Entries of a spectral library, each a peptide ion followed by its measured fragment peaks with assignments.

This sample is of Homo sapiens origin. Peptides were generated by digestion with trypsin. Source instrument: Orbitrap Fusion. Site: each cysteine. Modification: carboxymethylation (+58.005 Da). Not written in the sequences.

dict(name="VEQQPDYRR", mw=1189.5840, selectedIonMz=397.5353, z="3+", peaks={110.071: 46, 129.066: 36, 129.102: 58, 130.086: 29, 136.076: (58, "immonium Y"), 142.086: 18, 146.092: 17, 147.113: 34, 166.061: 18, 173.493: 22, 175.119: (76, "y1"), 187.108: 25, 201.124: (53, "a2"), 213.087: (13, "int PD"), 223.156: 25, 229.119: (16, "b2"), 240.099: 44, 247.110: 16, 247.646: (100, "y3^2"), 251.151: 41, 256.130: 17, 273.158: 17, 283.669: 15, 301.131: 39, 301.189: 15, 325.225: 16, 338.184: 22, 353.687: (33, "y5^2"), 409.205: (19, "y6-NH3^2"), 472.742: (18, "y7-H2O^2"), 473.235: (42, "y7-NH3^2"), 477.260: (23, "y3-NH3"), 481.747: (23, "y7^2"), 494.286: (29, "y3"), 537.264: (22, "y8-H2O^2"), 546.270: (51, "y8^2"), 646.337: 14, 688.358: (17, "y5-H2O"), 689.344: (45, "y5-NH3"), 706.368: (21, "y5")})
Estimated probability: 0.99